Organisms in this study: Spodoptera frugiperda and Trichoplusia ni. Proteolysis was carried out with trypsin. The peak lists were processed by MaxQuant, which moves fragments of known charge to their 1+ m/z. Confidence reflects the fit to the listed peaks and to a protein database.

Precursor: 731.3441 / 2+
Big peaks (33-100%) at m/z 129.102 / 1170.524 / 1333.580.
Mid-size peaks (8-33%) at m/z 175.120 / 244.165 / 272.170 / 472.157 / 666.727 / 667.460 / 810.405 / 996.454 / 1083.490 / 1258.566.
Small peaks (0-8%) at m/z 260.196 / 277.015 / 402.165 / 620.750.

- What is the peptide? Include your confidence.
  {"KYSSGEGAQFMTR": "99%"}

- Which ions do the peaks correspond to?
  175.120 y(1); 810.405 y(7); 996.454 y(9); 1083.490 y(10); 1170.524 y(11); 1333.580 y(12)

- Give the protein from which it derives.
  Pescadillo homolog (SFRICE_015315, A0A2H1VIK2, Spodoptera frugiperda), residues 8 to 20; the same sequence is also encoded elsewhere (other genes: 2).